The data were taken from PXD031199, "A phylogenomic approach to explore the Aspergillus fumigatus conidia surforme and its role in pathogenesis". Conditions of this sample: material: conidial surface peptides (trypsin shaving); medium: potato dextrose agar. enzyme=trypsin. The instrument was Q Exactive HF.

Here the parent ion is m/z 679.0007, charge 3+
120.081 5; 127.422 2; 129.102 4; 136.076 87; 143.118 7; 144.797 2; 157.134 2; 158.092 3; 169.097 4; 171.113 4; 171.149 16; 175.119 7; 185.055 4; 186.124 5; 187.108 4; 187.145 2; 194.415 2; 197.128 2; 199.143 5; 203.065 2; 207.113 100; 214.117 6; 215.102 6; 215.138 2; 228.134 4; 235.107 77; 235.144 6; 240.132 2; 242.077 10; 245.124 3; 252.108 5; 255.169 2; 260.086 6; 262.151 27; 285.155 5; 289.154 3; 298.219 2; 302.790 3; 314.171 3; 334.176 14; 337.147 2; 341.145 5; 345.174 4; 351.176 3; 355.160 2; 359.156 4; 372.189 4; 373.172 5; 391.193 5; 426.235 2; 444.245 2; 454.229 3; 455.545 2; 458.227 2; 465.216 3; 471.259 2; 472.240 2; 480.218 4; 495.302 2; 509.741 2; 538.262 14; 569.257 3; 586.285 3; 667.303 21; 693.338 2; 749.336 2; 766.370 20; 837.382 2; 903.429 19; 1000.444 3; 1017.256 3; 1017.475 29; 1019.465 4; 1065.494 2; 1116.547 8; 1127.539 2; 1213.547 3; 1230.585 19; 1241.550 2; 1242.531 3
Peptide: AYVVDSGINVNHVEFESR
Chance of being right: 99%
Alternative assignments: none in contention
Chemical formula: C89H135N25O30
Precursor error: -0.2 ppm
Matched intensity: 85%
Backbone bonds with an ion: 12 of 17
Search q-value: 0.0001
Protein match: Alkaline protease 1 (alp1, P28296)
Observed mass: 2033.980 Da
Residues whose order the peaks leave open: A1-Y2, V4-I8
Fragment matches: 207.113 [a2]; 136.076 [Imm-Y]; 235.107 [b2]; 1017.475 [y8]; 262.151 [y2]; 667.303 [y5]; 766.370 [y6]; 1230.585 [y10]; 903.429 [y7]; 171.149 [int. VV-CO]; 334.176 [b3]; 538.262 [y4]; 242.077 [int. DSG-H2O]; 1116.547 [y9]; 175.119 [y1]; 143.118 [int. GI-CO]; 260.086 [int. DSG]; 214.117 [int. NV]; 215.102 [int. VD]; 199.143 [int. VV]; 391.193 [y3]; 373.172 [int. DSGI]; 285.155 [int. GIN]; 186.124 [int. NV-CO]; 252.108 [int. NH]; 120.081 [Imm-F]; 171.113 [int. GI]; 372.189 [int. SGIN]; 228.134 [int. IN]; 359.156 [int. VDSG]; 185.055 [int. DS-H2O]; 187.108 [int. VD-CO]; 480.218 [int. NHVE]; 1000.444 [y8-NH3]; 245.124 [y2-NH3]; 314.171 [int. VVD]; 351.176 [int. VNH]; 158.092 [y1-NH3]; 1213.547 [y10-NH3]; 203.065 [int. DS]